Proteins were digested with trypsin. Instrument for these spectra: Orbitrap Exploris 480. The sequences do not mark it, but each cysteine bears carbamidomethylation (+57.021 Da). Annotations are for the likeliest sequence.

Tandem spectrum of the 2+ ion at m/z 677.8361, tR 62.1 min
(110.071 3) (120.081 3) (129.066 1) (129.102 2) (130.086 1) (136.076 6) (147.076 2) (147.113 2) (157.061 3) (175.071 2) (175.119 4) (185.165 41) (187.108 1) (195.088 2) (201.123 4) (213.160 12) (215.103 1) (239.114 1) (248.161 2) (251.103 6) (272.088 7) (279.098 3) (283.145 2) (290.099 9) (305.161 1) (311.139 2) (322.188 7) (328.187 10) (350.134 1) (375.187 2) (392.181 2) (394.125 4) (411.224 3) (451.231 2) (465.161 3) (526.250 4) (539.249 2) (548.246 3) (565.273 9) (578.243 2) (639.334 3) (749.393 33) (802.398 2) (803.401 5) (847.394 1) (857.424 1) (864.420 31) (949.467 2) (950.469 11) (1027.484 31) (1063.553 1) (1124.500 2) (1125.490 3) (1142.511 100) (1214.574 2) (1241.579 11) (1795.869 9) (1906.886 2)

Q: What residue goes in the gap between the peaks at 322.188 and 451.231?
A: Delta = 129.043; match: glutamate (E) (residue mass 129.043).

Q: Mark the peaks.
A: 120.081: imm F | 136.076: imm Y | 175.119: y1 | 185.165: a2 | 187.108: int VD-CO | 213.160: b2 | 215.103: int VD | 251.103: int DY-CO | 279.098: int DY | 305.161: y2-NH3 | 322.188: y2 | 328.187: b3 | 350.134: int YDA | 394.125: int DYD | 451.231: y3 | 465.161: int DYDA | 548.246: y4-NH3 | 565.273: y4 | 749.393: y6 | 847.394: y7-NH3 | 864.420: y7 | 1027.484: y8 | 1124.500: y9-H2O | 1125.490: y9-NH3 | 1142.511: y9 | 1241.579: y10

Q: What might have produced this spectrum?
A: LVDYDALNEFR, high, 99%

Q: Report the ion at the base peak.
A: m/z 1142.511 is due to y9, that is, the last 9 residues (DYDALNEFR), charge 1+.

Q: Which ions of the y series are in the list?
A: y1, y2, y3, y4, y6, y7, y8, y9 and y10.

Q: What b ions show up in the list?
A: b2 and b3.